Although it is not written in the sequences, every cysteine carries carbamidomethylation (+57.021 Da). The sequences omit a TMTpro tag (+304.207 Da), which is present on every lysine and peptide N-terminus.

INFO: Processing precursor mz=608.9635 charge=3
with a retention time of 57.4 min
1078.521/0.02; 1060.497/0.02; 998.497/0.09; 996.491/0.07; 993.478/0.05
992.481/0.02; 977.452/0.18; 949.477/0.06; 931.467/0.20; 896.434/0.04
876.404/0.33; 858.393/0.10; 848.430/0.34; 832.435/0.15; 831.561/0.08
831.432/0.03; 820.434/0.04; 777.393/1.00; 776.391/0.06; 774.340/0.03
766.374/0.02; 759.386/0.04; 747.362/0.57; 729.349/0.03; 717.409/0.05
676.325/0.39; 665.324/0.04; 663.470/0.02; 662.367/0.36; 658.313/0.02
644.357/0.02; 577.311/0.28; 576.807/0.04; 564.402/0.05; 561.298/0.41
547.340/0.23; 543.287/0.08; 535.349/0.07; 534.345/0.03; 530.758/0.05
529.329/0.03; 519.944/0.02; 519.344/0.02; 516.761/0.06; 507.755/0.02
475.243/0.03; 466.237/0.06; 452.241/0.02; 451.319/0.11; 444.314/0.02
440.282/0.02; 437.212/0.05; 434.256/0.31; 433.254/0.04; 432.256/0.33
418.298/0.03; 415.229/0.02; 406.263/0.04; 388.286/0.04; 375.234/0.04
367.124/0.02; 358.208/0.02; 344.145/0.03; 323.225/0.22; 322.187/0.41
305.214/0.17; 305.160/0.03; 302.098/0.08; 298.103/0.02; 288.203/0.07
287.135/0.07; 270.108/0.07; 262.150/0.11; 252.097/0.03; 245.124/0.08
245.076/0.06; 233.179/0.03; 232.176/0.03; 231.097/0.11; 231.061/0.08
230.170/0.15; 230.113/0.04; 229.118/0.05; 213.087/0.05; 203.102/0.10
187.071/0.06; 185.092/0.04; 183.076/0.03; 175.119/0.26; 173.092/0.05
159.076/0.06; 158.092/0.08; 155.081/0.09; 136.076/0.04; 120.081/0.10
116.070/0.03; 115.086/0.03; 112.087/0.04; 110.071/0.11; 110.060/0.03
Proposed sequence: ELDDATEAN[Deamidated]EGLSR 0.99
Modified residues: deamidation on N9; Molecular formula: C68[13C]7H122N18[15N]2O32; Theoretical neutral mass: 1823.8710 Da; Precursor mass error: -1.3 ppm; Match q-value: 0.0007; Protein's organism: Homo sapiens; Observed mass: 1823.869 Da
Peak assignments: 175.119 [y1], 262.150 [y2], 375.234 [y3], 432.256 [y4], 561.298 [y5], 676.325 [y6], 747.362 [y7], 876.404 [y8], 977.452 [y9], 434.256 [b1], 547.340 [b2], 662.367 [b3], 777.393 [b4], 848.430 [b5], 949.477 [b6], 1078.521 [b7], 158.092 [y1-NH3], 245.124 [y2-NH3], 358.208 [y3-NH3], 415.229 [y4-NH3], 543.287 [y5-H2O], 658.313 [y6-H2O], 729.349 [y7-H2O], 858.393 [y8-H2O], 529.329 [b2-H2O], 644.357 [b3-H2O], 759.386 [b4-H2O], 931.467 [b6-H2O], 406.263 [a1], 519.344 [a2], 820.434 [a5], 155.081 [int(AT-H2O)], 159.076 [int(DA-CO)], 173.092 [int(AT)], 187.071 [int(DA)], 203.102 [int(TE-CO)], 213.087 [int(TE-H2O)], 229.118 [int(LD)], 231.061 [int(DD)], 231.097 [int(TE)], 245.076 [int(N[Deamidated]E)], 302.098 [int(DDA)], 344.145 [int(LDD)], 112.087 [imm(R-NH3)], 305.214 [whole tag]

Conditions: The biological source of the sample is Homo sapiens. Enzyme: trypsin. Recorded with HCD fragmentation (instrument: Orbitrap Exploris 480).